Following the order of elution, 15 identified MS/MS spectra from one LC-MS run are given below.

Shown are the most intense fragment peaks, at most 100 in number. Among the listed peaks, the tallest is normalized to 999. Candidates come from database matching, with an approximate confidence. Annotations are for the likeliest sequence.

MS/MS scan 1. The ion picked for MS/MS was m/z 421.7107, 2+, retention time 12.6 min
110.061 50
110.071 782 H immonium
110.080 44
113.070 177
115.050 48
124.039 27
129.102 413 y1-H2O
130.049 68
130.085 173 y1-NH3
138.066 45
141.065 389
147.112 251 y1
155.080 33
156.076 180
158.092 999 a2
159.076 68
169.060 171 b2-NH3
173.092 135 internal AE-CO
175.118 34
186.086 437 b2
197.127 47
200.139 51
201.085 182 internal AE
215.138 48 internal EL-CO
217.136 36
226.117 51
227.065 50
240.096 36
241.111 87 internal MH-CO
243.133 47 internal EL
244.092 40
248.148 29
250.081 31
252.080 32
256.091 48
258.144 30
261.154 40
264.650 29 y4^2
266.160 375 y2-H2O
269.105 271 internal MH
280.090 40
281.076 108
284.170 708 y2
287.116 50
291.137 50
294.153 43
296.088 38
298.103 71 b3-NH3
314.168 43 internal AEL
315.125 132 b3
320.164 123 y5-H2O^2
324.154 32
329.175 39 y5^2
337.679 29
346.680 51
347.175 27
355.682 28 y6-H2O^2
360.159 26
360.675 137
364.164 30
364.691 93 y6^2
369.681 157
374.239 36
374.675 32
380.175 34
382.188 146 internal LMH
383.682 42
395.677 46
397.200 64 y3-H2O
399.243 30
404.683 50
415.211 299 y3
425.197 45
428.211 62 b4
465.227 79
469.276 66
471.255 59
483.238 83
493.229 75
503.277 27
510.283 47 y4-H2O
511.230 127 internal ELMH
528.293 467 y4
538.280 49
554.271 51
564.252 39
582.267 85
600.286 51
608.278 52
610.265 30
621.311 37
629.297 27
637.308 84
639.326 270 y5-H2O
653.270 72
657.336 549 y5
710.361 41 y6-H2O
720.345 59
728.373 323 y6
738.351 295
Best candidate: NAELMHK (secure, 99%)
Modifications: none

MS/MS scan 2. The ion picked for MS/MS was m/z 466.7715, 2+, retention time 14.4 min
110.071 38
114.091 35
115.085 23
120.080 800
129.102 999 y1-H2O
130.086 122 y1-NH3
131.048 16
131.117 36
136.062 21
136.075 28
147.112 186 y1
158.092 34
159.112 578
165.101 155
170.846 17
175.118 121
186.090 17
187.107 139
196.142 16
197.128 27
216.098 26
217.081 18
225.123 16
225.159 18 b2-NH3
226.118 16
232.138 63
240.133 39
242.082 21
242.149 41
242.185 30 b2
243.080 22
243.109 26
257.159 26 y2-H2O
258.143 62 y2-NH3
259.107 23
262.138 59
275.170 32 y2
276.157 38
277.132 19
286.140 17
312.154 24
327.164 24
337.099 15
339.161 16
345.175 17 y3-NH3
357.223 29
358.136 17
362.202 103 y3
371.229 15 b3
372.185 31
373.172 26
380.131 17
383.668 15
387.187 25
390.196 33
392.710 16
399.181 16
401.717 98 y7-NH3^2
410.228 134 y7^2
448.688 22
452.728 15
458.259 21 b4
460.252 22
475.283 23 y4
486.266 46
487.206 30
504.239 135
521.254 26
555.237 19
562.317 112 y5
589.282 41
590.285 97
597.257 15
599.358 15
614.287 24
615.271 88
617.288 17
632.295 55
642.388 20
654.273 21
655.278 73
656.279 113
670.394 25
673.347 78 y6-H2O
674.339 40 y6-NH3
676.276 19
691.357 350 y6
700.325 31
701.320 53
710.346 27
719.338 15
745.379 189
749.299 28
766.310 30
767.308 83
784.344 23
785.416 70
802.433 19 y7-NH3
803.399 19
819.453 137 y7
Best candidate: IKESISQK (secure, 99%)
Modifications: none

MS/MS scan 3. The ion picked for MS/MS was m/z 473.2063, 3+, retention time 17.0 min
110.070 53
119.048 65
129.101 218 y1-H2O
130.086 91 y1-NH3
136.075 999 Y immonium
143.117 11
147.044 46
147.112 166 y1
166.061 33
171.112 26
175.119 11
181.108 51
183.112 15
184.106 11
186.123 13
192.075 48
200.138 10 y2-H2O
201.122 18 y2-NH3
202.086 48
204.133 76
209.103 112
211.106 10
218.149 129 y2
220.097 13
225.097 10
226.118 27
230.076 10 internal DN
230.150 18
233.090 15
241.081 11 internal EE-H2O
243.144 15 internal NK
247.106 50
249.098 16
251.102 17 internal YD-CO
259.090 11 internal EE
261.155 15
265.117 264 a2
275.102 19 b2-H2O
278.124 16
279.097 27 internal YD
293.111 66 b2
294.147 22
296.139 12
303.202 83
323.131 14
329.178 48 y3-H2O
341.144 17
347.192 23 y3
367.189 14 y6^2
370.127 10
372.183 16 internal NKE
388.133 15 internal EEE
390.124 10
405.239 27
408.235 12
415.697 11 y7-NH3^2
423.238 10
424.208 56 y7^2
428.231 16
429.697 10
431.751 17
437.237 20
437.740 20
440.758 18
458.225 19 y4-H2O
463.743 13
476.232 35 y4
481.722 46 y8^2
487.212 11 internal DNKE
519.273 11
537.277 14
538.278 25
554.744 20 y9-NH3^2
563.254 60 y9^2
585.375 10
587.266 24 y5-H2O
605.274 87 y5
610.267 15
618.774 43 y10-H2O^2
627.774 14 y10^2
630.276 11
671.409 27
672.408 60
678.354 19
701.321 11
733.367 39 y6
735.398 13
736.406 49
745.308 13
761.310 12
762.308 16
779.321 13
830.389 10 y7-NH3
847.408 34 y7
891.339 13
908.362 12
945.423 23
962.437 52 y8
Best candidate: YEYDNKEEEAK (secure, 99%)
Modifications: none

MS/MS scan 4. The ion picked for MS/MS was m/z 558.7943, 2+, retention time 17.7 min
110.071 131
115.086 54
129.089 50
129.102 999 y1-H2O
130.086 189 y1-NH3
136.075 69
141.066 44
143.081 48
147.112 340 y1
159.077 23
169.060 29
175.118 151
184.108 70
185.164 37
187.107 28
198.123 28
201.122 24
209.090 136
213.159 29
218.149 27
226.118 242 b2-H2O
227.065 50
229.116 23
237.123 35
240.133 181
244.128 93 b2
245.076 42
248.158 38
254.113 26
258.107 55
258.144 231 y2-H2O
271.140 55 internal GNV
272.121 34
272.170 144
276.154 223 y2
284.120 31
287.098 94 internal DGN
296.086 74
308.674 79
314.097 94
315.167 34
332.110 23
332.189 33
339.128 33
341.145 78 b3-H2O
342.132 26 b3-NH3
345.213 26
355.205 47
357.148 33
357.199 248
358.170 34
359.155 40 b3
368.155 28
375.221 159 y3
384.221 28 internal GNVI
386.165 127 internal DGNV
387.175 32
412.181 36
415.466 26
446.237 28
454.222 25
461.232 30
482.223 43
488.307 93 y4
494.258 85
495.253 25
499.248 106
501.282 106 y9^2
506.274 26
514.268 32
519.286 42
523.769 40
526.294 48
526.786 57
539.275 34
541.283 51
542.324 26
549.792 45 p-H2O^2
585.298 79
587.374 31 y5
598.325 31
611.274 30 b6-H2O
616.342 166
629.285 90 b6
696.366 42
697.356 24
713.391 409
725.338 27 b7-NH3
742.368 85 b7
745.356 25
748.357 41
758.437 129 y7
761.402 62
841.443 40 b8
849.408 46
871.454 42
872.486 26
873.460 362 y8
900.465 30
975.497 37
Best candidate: DKDGNVIVEK (secure, 99%)
Modifications: none

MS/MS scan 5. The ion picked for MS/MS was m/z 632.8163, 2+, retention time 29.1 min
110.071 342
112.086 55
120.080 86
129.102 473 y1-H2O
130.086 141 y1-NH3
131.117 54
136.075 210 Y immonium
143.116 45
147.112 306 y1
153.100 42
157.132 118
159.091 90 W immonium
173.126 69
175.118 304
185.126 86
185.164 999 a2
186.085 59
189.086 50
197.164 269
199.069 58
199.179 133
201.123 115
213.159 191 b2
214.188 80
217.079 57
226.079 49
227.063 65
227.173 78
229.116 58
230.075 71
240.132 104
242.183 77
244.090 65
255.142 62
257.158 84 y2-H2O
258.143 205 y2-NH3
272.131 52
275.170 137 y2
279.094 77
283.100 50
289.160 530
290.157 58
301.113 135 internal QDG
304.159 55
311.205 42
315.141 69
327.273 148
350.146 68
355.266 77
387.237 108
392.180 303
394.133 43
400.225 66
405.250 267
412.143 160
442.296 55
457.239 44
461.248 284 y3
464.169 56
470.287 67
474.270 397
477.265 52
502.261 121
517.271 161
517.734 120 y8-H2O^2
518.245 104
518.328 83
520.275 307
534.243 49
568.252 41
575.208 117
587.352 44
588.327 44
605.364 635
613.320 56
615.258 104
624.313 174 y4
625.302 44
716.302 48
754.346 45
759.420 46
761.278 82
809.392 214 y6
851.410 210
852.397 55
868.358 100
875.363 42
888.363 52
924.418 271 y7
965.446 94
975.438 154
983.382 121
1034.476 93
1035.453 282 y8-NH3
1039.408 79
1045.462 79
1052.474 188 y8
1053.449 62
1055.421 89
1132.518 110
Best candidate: VIQDGQYWQK (secure, 99%)
Modifications: none

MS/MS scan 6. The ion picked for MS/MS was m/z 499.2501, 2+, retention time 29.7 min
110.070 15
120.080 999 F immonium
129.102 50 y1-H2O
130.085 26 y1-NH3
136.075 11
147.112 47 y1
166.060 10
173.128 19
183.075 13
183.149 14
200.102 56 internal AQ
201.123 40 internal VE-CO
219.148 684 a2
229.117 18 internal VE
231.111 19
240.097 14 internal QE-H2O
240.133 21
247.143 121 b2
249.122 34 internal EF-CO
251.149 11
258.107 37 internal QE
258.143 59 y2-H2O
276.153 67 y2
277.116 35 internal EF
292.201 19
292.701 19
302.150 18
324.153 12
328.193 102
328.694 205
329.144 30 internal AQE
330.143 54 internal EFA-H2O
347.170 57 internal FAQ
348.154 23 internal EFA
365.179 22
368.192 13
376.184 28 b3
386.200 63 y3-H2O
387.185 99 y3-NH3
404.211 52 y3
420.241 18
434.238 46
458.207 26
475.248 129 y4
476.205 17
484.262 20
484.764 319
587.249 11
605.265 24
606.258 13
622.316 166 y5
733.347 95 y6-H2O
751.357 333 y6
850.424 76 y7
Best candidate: FVEFAQEK (secure, 99%)
Modifications: none

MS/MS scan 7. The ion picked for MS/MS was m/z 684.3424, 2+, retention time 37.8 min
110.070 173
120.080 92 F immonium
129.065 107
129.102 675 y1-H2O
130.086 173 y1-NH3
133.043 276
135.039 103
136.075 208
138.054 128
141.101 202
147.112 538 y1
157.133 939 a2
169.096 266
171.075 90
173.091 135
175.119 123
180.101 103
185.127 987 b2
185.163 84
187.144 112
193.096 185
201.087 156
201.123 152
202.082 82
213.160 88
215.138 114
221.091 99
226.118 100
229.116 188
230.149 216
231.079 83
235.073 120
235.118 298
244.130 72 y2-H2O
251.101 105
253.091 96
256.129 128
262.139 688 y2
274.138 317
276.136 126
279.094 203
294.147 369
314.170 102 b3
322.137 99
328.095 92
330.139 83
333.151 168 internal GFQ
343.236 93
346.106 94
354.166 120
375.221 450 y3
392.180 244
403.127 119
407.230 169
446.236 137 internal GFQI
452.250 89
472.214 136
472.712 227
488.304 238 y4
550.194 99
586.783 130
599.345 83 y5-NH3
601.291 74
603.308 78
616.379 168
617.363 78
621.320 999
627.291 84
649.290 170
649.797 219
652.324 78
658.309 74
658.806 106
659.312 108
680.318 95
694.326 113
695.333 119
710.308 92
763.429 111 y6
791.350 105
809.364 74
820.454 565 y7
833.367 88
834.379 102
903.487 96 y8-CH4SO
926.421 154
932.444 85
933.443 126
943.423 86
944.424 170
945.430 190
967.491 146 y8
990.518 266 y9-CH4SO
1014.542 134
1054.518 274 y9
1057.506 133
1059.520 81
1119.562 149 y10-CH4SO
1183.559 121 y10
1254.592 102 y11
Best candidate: LAESM[Oxidation]GFQIIDK (secure, 99%)
Modifications: oxidation on M5

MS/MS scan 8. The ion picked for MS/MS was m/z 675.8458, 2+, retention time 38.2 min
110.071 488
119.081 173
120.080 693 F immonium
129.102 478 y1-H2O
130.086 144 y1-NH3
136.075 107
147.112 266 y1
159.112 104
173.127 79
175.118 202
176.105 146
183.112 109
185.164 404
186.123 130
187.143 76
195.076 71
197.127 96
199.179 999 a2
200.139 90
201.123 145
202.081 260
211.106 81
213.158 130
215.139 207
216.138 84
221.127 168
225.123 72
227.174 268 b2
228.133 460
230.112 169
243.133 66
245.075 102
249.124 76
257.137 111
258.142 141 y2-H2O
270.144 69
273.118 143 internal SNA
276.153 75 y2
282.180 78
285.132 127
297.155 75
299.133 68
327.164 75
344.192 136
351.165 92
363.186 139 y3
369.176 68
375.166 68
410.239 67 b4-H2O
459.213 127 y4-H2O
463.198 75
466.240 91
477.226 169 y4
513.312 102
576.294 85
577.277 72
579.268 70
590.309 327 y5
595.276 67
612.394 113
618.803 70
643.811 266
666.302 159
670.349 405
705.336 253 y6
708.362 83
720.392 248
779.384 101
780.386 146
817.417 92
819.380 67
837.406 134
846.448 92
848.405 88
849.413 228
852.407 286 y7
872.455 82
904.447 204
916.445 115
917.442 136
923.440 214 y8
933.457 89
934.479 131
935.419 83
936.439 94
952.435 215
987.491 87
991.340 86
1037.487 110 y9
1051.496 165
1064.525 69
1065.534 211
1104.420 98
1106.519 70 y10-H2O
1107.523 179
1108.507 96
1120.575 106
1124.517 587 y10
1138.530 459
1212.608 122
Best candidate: LISNAFDLNSEK (secure, 99%)
Modifications: none

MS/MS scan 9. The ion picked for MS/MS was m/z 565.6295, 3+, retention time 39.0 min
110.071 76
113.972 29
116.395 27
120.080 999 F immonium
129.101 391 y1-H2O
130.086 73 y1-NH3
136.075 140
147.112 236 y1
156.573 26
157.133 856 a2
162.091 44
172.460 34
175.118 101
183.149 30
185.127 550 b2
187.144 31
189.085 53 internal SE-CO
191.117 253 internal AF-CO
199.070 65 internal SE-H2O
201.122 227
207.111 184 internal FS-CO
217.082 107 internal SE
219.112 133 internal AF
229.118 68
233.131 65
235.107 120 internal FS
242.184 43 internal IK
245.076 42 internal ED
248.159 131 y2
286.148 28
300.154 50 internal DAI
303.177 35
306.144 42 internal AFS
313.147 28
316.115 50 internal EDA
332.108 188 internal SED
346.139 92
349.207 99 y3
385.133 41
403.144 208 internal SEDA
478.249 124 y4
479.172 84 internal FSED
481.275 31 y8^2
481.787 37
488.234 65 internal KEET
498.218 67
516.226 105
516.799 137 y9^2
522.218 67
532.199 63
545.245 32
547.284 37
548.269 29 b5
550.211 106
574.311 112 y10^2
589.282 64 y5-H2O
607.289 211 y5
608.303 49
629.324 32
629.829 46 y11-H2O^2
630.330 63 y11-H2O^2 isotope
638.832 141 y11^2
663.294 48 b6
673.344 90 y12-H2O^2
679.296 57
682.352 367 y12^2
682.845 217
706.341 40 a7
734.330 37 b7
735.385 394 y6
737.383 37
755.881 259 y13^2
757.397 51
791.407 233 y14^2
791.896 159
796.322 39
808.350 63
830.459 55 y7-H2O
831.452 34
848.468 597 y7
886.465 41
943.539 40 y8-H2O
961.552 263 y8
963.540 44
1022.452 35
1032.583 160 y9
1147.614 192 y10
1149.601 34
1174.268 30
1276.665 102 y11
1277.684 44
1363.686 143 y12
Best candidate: IAFSEDAIIKEETTK (secure, 99%)
Modifications: none

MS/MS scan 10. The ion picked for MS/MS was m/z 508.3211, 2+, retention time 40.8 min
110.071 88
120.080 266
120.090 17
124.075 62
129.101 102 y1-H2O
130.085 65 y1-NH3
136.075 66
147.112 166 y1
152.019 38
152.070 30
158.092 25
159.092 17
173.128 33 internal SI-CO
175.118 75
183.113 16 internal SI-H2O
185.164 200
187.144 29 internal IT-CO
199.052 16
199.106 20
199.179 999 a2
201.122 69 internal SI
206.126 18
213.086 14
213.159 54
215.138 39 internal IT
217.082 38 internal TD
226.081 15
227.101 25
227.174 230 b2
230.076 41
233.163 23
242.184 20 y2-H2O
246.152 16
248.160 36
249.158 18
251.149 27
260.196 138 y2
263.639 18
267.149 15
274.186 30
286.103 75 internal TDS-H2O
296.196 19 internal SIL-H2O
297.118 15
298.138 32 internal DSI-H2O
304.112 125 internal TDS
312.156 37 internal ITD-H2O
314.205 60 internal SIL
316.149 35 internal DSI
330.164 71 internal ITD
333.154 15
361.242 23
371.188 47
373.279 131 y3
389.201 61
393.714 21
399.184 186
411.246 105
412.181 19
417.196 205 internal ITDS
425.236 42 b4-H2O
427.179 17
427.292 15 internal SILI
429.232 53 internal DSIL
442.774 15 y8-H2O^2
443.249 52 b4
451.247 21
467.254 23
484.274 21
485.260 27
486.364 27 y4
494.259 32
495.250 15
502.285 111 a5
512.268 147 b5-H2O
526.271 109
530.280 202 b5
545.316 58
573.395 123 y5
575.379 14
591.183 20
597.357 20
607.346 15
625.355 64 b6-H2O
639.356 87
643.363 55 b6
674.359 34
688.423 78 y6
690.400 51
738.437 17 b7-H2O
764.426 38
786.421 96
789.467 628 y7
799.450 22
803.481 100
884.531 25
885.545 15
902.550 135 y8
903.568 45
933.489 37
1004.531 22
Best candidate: IITDSILIK (secure, 99%)
Modifications: none

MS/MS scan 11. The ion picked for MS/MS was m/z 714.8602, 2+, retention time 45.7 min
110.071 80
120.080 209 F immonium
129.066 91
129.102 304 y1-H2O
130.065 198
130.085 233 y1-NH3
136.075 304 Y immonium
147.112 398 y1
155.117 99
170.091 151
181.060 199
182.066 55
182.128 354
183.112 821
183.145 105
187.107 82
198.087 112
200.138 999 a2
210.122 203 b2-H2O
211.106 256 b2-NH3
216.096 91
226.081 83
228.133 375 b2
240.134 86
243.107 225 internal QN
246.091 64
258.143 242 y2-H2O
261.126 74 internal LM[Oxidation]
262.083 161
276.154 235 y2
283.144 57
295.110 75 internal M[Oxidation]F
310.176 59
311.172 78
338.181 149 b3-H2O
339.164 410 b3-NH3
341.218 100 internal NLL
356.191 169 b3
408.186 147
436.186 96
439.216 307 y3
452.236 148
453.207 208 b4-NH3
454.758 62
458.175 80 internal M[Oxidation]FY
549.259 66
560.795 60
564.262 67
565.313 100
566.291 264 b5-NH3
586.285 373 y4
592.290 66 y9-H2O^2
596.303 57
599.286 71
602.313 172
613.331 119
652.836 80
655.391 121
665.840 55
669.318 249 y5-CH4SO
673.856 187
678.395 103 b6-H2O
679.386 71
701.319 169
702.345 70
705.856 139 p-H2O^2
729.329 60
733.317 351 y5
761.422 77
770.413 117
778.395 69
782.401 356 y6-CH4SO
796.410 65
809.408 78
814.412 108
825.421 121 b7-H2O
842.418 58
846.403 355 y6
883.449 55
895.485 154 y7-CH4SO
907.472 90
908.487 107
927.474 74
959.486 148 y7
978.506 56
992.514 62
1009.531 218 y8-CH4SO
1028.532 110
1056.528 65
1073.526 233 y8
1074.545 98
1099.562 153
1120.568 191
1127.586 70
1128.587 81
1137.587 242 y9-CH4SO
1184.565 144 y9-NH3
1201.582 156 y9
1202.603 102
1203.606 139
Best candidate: QVQNLLM[Oxidation]FYEK (secure, 99%)
Modifications: oxidation on M7

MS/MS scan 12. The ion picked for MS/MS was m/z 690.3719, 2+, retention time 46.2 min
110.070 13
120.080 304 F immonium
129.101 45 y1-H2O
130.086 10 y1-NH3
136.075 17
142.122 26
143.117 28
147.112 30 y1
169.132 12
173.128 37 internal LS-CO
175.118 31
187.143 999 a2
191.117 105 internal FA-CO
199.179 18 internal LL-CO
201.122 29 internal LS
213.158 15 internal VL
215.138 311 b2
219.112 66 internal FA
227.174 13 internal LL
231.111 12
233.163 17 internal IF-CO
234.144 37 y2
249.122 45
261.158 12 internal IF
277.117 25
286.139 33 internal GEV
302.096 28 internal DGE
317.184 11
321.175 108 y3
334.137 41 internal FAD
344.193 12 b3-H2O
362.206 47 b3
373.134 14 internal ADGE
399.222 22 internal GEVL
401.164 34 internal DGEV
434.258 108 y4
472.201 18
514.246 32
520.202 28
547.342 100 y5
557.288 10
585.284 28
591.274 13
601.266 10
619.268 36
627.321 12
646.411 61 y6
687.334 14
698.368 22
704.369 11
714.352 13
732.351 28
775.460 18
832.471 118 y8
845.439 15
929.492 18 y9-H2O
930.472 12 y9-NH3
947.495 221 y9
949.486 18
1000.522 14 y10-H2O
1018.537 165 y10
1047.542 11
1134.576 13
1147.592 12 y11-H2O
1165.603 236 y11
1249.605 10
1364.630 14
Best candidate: TIFADGEVLLSSK (secure, 99%)
Modifications: none

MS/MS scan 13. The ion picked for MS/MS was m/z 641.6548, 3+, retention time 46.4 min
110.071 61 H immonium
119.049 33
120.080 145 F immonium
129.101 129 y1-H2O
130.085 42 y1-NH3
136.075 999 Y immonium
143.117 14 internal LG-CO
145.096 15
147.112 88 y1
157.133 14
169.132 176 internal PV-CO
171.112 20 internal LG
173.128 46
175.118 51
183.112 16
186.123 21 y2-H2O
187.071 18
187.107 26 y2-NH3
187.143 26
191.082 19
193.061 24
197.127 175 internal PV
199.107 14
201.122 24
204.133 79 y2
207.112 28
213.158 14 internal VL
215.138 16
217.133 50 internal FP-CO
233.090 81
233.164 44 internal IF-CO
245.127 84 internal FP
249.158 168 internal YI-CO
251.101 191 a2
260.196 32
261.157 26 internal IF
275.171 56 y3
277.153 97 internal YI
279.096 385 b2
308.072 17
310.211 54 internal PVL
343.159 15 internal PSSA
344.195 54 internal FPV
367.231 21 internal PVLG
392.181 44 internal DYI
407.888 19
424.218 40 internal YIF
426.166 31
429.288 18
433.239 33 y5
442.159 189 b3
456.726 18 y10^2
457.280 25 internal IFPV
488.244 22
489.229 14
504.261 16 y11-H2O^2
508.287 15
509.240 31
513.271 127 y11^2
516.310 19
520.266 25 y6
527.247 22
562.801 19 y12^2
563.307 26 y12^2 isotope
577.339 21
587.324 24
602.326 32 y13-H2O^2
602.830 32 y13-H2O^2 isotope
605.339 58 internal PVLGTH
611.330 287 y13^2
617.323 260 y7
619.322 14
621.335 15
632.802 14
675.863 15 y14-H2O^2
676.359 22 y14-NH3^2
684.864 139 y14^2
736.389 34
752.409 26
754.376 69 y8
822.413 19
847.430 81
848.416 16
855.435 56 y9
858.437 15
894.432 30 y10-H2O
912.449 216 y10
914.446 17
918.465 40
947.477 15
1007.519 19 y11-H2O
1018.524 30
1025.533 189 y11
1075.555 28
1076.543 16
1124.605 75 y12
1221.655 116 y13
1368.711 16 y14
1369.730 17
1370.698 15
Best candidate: YDYIFPVLGTHPSSAAGK (secure, 99%)
Modifications: none

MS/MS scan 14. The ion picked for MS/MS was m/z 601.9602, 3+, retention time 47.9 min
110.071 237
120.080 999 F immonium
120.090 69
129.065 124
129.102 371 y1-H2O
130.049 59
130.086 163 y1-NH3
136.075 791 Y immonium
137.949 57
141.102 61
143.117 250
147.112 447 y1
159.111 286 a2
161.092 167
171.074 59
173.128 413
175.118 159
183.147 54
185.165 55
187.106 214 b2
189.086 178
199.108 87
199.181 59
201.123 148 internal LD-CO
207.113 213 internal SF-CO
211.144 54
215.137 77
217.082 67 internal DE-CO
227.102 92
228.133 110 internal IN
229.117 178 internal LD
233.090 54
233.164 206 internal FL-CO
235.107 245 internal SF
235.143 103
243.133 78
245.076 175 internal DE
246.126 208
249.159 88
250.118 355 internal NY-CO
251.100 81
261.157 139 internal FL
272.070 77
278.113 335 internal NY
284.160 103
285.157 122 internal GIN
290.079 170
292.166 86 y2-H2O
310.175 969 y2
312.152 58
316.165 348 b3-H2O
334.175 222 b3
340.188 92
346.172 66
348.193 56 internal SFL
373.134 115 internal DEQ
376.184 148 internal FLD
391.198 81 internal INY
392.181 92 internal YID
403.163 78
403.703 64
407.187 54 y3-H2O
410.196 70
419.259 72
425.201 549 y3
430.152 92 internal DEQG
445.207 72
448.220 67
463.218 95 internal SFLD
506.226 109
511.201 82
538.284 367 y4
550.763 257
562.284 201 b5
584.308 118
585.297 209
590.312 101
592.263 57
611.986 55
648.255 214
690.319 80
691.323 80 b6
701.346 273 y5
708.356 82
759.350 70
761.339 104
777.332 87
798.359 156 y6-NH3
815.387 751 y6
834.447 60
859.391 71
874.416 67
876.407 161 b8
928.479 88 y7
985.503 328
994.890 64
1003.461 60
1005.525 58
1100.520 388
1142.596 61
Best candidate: VSFLDEQGINYIDYK (secure, 99%)
Modifications: none

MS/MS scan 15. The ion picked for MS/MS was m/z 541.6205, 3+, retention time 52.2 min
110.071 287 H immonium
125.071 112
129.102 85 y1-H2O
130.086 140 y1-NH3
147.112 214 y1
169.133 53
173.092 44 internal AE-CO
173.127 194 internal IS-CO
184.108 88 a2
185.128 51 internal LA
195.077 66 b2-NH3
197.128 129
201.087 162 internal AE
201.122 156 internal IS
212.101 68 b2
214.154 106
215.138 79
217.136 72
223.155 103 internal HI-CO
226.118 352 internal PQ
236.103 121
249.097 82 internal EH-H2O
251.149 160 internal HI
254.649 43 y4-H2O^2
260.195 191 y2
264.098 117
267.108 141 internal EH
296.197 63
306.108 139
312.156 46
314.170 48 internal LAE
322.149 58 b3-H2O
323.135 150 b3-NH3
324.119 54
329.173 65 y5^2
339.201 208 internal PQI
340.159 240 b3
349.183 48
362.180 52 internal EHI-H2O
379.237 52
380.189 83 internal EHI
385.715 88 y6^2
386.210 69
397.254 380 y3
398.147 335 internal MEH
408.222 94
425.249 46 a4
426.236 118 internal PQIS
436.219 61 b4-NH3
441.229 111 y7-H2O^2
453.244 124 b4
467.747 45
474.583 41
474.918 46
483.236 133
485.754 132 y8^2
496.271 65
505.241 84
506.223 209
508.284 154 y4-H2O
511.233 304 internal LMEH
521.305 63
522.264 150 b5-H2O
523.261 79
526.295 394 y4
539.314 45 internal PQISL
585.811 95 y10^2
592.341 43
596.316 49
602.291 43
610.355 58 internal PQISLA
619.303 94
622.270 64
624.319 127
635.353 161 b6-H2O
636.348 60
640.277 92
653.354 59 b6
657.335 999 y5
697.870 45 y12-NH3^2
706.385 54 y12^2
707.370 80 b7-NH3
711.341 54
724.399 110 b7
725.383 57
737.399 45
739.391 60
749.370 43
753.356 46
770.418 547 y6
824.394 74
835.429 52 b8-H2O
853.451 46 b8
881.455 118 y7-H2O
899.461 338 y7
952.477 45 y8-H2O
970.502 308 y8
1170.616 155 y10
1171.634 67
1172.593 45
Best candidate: NPQISLAELMEHIK (secure, 99%)
Modifications: none

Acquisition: Enzyme used for proteolysis: trypsin. Fragmentation was carried out by HCD, with Orbitrap Exploris 480 as the instrument.